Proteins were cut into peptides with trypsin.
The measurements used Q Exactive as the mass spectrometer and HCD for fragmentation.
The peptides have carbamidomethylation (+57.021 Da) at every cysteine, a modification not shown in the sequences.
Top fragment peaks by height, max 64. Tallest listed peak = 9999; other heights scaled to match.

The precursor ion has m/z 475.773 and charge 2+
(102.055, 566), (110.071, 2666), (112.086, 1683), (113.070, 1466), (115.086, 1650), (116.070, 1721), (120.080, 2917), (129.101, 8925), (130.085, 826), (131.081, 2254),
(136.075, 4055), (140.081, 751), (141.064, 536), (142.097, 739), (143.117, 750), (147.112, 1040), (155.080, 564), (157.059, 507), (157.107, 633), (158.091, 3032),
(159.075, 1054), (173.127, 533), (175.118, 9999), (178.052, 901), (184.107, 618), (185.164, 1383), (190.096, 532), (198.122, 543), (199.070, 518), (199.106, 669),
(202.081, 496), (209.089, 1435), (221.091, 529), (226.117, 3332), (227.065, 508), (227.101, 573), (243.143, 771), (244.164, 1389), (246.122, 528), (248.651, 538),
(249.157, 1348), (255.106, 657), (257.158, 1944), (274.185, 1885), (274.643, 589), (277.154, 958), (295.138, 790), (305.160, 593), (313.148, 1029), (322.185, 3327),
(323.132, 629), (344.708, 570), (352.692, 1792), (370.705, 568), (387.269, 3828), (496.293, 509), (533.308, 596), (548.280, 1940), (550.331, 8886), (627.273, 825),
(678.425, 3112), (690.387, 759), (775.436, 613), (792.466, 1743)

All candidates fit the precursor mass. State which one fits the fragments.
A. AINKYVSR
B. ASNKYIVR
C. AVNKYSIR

Candidate B: ASNKYIVR. Counting the matched b and y ions gives 1 for A, 7 for B and 1 for C.

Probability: 0.99
Labelled peaks:
- y1, 175.12
- y2, 274.19
- y3, 387.27
- y4, 550.33
- y5, 678.43
- y6, 792.47
- b2, 159.08
- y1-H2O, 157.11
- y1-NH3, 158.09
- y2-NH3, 257.16
- y4-NH3, 533.31
- y6-NH3, 775.44
- b2-H2O, 141.06
- b3-H2O, 255.11
- a2, 131.08
- int SN, 202.08
- int NK, 243.14
- int YI-CO, 249.16
- int YI, 277.15
- R-NH3 immonium, 112.09
- Y immonium, 136.08